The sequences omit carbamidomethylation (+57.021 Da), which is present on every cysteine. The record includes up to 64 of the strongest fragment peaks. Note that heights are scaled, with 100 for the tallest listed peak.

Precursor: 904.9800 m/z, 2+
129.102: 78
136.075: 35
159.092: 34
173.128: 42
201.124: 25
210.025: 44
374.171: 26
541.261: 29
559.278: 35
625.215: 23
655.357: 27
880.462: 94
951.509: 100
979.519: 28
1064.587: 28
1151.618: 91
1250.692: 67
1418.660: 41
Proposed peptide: SGDSIVVSIAPAGSVFFR (confidence 0.90)
Mods: none
Error: -0.8 ppm
Share of listed intensity explained: 64%
Organism: Caenorhabditis elegans
Precursor neutral mass: 1807.945 Da
Order taken from the database: S1-V6, P11-G13, S14-R18
Identified fragments: 951.509 y9, 880.462 y8, 1151.618 y11, 1250.692 y12, 173.128 internal SI-CO, 559.278 b6, 541.261 b6-H2O, 1064.587 y10, 655.357 y5, 201.124 internal SI

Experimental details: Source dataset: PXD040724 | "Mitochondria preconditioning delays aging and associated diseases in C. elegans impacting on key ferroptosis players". Taxonomy: Caenorhabditis elegans. The study asks whether mild iron depletion, through frataxin silencing or the iron chelator bipyridine, protects C. elegans against hypoxia-, age- and proteotoxicity-induced neuromuscular decline, possibly by counteracting ferroptosis. Proteomics of worm lysates was used to examine the mechanism. Proteolysis was carried out with trypsin. Instrument: Q Exactive.